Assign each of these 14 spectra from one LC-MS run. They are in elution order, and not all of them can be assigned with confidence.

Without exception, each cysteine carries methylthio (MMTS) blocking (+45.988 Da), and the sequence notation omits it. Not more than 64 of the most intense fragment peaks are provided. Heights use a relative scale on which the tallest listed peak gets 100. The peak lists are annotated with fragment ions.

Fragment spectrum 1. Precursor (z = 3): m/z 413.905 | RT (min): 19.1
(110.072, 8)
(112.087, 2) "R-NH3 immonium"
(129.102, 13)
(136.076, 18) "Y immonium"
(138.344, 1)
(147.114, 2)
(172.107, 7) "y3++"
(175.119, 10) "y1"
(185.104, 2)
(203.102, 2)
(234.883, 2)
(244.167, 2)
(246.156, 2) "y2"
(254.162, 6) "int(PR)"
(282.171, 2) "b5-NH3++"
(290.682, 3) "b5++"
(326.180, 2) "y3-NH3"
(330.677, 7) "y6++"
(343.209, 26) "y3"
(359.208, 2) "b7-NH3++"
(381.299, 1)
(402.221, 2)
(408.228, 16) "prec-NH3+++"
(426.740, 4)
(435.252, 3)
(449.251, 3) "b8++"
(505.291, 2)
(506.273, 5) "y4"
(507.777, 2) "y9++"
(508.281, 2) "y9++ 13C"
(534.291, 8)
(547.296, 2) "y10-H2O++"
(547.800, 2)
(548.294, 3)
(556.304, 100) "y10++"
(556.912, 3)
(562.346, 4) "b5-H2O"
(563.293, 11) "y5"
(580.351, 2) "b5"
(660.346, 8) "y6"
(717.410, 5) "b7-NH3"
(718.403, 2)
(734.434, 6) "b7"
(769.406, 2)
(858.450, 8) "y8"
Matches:
  KPRPTPGYPAR (confidence 99%)
Elemental formula: C56H90N18O14; Calculated mass: 1238.6884 Da

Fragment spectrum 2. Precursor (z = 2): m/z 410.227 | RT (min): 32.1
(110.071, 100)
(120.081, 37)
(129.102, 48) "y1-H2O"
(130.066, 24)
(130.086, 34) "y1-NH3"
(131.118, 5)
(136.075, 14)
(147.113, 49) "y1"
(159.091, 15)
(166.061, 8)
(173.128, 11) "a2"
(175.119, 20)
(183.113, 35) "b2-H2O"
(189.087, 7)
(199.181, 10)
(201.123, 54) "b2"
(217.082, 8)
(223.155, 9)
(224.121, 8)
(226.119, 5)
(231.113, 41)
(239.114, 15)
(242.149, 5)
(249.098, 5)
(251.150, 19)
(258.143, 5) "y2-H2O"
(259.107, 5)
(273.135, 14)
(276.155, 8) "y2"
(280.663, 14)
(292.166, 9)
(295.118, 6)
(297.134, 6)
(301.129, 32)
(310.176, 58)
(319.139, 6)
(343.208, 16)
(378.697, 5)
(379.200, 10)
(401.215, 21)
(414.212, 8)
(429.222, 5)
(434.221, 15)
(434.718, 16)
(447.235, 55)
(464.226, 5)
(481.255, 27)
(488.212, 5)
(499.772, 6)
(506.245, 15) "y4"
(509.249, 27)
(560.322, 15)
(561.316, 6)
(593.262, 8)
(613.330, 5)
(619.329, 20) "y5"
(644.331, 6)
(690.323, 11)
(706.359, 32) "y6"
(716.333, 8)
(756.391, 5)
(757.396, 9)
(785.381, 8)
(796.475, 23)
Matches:
  LSLTEEK (confidence 98%)
Elemental formula: C35H62N8O14; Calculated mass: 818.4385 Da; Protein's organism: Rattus norvegicus

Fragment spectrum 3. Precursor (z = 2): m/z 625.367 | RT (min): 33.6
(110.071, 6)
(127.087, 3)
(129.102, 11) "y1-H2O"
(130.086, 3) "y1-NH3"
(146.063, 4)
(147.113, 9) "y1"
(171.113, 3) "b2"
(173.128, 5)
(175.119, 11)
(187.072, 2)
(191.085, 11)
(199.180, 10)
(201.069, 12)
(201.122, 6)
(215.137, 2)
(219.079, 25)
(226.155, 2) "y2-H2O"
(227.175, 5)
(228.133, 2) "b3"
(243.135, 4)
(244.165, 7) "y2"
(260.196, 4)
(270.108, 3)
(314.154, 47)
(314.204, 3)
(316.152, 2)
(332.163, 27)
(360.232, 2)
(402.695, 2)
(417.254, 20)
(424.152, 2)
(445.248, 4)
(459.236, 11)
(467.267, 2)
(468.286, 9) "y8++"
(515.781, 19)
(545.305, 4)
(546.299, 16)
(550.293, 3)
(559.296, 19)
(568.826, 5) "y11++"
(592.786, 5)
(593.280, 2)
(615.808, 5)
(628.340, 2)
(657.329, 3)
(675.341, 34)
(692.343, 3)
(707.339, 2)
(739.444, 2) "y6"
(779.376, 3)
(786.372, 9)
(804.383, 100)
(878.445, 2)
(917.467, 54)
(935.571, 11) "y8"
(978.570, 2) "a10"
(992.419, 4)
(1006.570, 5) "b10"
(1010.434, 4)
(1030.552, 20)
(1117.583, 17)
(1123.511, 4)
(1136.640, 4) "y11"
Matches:
  LGGSPVERPLPK (confidence 90%)
Elemental formula: C56H96N16O16; Calculated mass: 1248.7190 Da
Further peaks fit a co-eluting peptide: MSLIEEEGGKR (2+, m/z 624.82): y1 = 175.119, b2 = 219.079, b3 = 332.163, y3 = 360.232, y4 = 417.254, b4 = 445.248, y5 = 546.299, y6 = 675.341, y7 = 804.383, y8 = 917.467, y9 = 1030.552, y10 = 1117.583

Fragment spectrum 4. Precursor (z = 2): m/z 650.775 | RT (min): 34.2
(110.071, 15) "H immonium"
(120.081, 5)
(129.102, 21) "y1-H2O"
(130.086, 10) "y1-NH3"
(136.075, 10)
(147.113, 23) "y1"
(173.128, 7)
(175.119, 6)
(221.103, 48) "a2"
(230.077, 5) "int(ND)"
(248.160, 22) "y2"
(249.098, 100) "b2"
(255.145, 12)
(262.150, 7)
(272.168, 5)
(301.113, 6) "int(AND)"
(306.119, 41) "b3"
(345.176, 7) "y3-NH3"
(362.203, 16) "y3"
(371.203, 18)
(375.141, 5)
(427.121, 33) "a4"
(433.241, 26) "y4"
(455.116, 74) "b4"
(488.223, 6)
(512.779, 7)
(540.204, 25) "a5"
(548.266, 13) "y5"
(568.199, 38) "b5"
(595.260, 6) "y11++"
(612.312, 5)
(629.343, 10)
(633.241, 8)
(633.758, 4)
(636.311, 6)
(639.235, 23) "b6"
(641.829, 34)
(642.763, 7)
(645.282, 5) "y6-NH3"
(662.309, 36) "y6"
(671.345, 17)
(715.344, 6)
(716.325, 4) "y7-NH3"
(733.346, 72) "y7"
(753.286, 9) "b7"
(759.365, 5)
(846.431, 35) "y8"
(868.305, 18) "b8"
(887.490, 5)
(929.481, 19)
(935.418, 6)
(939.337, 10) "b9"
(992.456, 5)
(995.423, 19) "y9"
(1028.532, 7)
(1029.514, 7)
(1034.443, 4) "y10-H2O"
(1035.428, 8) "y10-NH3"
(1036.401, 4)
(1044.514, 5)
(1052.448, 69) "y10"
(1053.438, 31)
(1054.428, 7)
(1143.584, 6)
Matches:
  [Gln->pyro-Glu]-QHGCLANDANTK (confidence 99%)
Elemental formula: C51H81N17O19S2; Calculated mass: 1299.5336 Da; Protein's organism: Rattus norvegicus

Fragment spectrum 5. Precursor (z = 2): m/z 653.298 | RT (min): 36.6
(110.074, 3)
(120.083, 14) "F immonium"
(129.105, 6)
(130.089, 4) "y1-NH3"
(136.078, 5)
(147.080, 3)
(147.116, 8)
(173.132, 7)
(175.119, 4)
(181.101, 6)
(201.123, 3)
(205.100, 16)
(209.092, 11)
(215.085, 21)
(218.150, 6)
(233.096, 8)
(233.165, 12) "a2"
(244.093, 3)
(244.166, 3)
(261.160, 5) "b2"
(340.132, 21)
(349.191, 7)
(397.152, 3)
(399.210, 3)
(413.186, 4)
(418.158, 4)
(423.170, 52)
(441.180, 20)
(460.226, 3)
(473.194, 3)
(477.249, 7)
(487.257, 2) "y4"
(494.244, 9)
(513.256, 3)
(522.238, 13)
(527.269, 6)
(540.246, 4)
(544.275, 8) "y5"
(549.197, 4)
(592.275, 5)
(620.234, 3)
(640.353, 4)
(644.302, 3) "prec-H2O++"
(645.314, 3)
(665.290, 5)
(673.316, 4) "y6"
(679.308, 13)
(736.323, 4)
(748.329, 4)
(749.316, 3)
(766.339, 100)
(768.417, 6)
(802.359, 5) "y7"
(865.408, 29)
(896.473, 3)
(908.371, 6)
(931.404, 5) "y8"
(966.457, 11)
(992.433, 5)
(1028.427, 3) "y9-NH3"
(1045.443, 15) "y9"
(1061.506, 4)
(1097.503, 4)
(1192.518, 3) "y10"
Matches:
  LFNEEEGPNEK (confidence 90%)
Elemental formula: C56H84N14O22; Calculated mass: 1304.5885 Da; Protein's organism: Rattus norvegicus

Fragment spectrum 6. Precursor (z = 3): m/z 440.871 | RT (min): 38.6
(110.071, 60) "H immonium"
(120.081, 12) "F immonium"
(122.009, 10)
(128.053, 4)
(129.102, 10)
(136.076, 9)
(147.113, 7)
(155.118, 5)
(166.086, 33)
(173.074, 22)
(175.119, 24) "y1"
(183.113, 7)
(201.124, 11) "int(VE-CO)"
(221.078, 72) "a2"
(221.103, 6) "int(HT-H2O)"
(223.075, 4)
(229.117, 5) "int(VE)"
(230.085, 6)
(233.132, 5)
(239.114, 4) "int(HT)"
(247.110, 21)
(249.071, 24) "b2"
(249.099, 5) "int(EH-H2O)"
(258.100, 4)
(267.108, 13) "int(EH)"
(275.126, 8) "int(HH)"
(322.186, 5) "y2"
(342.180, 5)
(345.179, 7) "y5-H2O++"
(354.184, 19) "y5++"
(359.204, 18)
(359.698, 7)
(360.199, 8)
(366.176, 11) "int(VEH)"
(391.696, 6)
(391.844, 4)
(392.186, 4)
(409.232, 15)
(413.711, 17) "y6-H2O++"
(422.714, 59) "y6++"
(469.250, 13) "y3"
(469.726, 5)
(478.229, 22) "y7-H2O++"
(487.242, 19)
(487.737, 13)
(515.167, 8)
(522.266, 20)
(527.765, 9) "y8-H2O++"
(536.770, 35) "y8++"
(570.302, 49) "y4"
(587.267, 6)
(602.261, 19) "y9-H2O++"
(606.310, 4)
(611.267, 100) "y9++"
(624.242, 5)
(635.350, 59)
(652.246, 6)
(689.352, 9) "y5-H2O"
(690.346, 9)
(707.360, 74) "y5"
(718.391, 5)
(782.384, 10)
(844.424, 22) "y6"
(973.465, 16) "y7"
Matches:
  VCVEHHTFFR (confidence 99%)
Elemental formula: C59H85N17O14S2; Calculated mass: 1319.5903 Da

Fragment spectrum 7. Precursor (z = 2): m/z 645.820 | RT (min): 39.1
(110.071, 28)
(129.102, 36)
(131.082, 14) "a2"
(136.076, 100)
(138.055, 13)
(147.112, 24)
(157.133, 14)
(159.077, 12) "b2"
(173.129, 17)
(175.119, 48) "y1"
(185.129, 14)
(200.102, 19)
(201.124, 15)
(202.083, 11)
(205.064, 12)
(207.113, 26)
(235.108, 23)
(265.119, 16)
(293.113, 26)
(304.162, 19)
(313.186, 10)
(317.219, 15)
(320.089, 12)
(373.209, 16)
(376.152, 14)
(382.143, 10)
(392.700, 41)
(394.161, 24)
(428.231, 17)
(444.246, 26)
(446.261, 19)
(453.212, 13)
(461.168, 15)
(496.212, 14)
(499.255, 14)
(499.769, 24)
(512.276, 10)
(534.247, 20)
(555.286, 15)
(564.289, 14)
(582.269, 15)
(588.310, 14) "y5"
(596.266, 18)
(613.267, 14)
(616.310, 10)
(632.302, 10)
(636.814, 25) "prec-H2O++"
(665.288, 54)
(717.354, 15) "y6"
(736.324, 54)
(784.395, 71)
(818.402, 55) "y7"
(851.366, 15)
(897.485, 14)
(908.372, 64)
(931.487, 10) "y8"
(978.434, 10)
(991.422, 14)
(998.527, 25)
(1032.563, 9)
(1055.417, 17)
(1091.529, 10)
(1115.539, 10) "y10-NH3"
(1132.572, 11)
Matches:
  SASNLTELQGDR (confidence 95%)
Elemental formula: C51H87N17O22; Calculated mass: 1289.6212 Da; Protein's organism: Rattus norvegicus
Further peaks fit a co-eluting peptide: YETIHLTEER (2+, m/z 645.82): b2 = 293.113, y2 = 304.162, b3 = 394.161, y6 = 784.395, y7 = 897.485, y8 = 998.527

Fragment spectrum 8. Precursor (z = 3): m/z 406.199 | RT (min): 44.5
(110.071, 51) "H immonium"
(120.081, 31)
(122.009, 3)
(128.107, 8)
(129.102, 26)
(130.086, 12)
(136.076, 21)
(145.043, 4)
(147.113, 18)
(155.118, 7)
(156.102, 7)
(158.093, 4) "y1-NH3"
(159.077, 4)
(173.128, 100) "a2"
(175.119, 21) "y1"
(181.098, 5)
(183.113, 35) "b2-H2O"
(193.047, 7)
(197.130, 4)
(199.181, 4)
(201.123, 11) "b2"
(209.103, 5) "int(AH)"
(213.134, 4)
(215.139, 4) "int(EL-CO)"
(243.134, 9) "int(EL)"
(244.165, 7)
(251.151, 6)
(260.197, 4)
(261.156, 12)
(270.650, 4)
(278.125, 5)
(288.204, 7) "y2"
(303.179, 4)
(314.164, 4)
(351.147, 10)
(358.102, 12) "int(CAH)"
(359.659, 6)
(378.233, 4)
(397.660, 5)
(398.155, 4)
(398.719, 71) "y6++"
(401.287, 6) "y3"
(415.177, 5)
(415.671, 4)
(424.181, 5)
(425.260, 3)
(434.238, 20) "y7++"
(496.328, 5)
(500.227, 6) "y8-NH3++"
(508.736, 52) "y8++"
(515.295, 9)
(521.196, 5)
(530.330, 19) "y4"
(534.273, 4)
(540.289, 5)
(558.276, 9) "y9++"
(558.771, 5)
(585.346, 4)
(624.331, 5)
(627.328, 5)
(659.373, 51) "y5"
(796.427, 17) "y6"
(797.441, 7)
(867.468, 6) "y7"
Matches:
  TVCAHEELLR (confidence 99%)
Elemental formula: C50H85N15O16S2; Calculated mass: 1215.5740 Da; Protein's organism: Rattus norvegicus

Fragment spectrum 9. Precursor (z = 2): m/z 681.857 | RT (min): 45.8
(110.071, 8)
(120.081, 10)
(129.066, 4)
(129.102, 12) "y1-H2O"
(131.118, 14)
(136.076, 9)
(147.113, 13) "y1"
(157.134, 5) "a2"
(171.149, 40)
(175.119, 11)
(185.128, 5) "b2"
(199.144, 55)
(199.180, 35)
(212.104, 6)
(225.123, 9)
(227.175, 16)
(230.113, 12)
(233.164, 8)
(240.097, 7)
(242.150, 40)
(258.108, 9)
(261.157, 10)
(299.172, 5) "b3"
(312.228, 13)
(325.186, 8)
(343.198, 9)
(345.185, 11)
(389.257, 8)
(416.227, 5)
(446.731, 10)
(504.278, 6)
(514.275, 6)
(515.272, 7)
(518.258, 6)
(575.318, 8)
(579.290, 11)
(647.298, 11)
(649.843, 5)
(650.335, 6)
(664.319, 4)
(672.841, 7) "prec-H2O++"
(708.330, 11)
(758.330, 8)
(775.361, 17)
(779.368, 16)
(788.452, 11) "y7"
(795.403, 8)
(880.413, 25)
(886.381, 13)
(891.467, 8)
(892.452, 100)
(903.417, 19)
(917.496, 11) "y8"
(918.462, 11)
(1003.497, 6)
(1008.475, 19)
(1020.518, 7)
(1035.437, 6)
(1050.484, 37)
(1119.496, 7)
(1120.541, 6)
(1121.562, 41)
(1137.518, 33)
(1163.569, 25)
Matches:
  LANM[Oxidation]EAEINTLK (confidence 75%)

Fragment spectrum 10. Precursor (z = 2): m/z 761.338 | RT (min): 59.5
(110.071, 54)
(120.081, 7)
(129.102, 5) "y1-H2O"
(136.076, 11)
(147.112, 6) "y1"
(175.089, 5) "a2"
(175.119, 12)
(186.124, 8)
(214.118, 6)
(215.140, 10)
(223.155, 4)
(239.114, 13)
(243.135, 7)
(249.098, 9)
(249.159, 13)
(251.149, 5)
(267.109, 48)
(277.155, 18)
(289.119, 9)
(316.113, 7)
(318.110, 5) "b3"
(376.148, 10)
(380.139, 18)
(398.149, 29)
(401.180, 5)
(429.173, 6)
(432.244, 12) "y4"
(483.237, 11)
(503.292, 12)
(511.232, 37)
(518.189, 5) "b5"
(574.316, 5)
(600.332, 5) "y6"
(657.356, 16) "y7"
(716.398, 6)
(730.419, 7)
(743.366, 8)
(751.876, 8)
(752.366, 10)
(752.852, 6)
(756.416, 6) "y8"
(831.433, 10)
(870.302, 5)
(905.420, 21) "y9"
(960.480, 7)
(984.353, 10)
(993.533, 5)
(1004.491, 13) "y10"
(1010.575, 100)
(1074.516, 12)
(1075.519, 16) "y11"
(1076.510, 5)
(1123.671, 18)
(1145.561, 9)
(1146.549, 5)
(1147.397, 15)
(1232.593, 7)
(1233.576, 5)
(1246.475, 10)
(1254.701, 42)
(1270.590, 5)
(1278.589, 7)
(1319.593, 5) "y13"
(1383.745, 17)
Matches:
  MADEAVCVGPAPTSK (confidence 99%)
Elemental formula: C62H104N16O22S3; Calculated mass: 1520.6673 Da; Protein's organism: Rattus norvegicus
Further peaks fit a co-eluting peptide: HEMLPANLIQAQR (2+, m/z 760.91): y1 = 175.119, b2 = 267.109, b3 = 398.149, b4 = 511.232, y9 = 1010.575, y11 = 1254.701, y12 = 1383.745

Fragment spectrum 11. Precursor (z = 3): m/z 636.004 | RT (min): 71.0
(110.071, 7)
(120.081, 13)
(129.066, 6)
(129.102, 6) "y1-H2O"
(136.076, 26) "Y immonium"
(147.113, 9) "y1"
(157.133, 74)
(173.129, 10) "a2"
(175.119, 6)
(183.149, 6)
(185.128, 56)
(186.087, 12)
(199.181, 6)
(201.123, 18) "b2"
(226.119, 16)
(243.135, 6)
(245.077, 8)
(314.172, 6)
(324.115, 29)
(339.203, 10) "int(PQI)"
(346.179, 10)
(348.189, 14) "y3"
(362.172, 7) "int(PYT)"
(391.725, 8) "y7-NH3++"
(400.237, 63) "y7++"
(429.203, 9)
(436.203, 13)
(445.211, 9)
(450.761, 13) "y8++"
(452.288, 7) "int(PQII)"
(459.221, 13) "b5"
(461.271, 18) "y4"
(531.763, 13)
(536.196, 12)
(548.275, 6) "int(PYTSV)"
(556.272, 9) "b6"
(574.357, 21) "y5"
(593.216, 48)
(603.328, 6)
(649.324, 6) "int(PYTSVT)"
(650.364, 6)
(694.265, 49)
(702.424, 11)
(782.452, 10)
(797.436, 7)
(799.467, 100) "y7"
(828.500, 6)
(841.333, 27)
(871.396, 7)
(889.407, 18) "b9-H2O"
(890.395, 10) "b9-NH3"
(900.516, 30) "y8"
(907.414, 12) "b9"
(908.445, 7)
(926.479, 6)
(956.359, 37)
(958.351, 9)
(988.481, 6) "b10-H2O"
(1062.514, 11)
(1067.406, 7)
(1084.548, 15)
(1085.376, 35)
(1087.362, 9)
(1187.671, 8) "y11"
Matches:
  LSGSNPYTSVTPQIINSK (confidence 99%)
Elemental formula: C83H136N22O29; Calculated mass: 1904.9844 Da

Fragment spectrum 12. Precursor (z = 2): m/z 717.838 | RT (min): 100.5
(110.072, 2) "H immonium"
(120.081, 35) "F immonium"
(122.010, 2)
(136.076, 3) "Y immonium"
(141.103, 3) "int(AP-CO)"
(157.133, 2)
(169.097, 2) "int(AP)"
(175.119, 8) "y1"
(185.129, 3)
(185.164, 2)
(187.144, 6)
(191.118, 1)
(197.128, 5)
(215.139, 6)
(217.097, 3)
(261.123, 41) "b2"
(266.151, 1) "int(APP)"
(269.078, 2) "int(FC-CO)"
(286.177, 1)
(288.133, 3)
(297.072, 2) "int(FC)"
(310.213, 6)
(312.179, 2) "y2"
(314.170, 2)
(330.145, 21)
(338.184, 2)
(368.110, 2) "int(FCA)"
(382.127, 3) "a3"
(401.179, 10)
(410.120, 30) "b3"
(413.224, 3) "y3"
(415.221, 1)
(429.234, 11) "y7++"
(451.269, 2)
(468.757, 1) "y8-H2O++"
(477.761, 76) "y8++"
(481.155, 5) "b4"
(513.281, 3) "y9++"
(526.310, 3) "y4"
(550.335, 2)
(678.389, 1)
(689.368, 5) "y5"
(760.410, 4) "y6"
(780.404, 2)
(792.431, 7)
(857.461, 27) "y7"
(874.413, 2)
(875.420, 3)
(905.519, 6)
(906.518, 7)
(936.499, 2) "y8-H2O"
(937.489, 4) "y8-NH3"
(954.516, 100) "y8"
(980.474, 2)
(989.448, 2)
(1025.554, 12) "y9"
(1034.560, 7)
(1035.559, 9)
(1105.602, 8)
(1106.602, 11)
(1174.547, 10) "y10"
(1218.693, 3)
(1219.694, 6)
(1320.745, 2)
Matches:
  [Acetyl]-AFCAPPAYLTHR (confidence 99%)
Elemental formula: C65H95N17O16S2; Calculated mass: 1433.6584 Da; Protein's organism: Rattus norvegicus
Further peaks fit a co-eluting peptide: LTLAELNQVLYR (2+, m/z 716.91): b2 = 215.139, y2 = 338.184, y3 = 451.269, y4 = 550.335, y5 = 678.389, y6 = 792.431, y7 = 905.519, y8 = 1034.560, y9 = 1105.602

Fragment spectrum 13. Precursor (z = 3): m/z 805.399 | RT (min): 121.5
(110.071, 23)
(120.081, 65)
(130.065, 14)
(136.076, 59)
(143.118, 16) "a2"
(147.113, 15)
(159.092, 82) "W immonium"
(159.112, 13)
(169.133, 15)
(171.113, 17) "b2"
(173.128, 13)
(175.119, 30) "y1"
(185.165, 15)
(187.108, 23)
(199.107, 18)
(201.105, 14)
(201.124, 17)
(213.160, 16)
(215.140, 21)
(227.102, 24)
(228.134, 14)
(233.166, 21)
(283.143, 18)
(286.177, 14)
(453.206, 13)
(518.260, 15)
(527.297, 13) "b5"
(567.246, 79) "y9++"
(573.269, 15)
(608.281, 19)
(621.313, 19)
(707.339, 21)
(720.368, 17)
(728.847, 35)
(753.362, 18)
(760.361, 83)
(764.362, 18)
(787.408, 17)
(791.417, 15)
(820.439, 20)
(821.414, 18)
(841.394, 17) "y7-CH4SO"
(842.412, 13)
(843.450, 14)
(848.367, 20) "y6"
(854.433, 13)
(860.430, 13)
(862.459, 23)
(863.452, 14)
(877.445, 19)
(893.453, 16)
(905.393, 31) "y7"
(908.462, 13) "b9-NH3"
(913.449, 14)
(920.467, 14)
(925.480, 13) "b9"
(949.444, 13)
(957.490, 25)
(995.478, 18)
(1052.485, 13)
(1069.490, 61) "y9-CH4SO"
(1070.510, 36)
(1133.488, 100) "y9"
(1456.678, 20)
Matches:
  GLWGLVNNAGISVPMGPNEWM[Oxidation]R (confidence 90%)
Elemental formula: C107H164N30O30S2; Calculated mass: 2413.1671 Da; Protein's organism: Rattus norvegicus

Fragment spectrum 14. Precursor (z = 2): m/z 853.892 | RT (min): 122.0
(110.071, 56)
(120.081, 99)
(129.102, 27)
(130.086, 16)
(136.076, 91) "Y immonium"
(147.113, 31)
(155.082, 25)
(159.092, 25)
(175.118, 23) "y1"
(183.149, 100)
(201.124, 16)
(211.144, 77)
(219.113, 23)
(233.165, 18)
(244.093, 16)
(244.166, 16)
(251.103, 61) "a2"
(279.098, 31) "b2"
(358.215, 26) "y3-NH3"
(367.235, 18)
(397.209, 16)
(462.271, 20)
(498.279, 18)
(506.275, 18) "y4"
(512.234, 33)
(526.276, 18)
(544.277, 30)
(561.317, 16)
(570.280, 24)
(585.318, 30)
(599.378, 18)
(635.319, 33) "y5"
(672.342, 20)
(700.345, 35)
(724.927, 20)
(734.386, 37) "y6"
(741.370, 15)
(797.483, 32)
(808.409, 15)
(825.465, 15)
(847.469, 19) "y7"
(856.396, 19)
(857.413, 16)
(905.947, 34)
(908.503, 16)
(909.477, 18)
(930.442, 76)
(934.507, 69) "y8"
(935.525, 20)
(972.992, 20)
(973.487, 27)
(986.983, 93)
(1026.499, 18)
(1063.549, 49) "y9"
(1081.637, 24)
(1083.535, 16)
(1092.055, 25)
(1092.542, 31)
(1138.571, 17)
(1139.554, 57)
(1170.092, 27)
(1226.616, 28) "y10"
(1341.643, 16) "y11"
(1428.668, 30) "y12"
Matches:
  DYSDYESLVEMISR (confidence 90%)
Elemental formula: C73H111N17O28S; Calculated mass: 1705.7505 Da; Protein's organism: Rattus norvegicus

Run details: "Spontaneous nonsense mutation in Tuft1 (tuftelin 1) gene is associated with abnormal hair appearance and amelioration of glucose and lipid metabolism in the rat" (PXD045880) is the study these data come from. Taxon: Rattus norvegicus. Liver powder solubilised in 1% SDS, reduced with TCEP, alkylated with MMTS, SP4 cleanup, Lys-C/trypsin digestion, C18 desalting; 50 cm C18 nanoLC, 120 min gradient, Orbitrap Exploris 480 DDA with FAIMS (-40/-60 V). Sample details: strain: BXH6 recombinant inbred; material: liver; genotype: wild type. For digestion, trypsin was used. Measured on Orbitrap Exploris 480 (HCD).